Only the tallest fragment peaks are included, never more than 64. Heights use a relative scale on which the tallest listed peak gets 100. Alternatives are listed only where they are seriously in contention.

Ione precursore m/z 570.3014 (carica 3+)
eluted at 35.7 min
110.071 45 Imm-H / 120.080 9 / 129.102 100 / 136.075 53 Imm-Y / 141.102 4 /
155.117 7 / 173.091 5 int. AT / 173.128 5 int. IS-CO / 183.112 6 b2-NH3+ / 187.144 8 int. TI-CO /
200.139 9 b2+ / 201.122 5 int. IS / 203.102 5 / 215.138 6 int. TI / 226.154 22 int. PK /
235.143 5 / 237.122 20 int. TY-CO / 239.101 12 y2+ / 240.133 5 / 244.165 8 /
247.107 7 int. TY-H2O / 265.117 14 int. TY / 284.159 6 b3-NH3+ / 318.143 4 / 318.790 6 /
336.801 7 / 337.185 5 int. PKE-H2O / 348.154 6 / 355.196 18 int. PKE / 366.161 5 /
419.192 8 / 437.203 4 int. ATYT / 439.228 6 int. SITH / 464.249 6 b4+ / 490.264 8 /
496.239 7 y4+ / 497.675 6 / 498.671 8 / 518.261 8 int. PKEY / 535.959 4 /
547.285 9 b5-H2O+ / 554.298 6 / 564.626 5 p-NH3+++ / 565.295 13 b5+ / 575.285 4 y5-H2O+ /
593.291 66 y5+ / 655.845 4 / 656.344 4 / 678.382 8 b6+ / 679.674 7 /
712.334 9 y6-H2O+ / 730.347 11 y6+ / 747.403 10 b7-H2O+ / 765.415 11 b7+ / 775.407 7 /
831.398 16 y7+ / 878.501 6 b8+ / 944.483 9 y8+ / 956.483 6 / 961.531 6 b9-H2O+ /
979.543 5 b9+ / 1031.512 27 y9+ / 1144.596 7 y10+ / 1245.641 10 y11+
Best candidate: KATYTISITHPKEYG
Confidence: confident
Alternatives: none in contention
Formula: C78H121N19O24; Precursor mass error: -0.5 ppm; Matched intensity: 68%; Cleavages seen: 10 of 14; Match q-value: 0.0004; From protein: Glutamyl aminopeptidase (ENPEP, Q07075); Neutral mass: 1707.882 Da

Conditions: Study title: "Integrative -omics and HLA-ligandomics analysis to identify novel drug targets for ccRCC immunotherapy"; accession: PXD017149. The material is from Homo sapiens. Experimental condition: material: tumor tissue; clinical group: clear cell renal cell carcinoma; extract: HLA class II peptides (Tü39 and L243 immunoprecipitation). The workflow contained no protease digestion step. Instrument and fragmentation method: LTQ Orbitrap, HCD.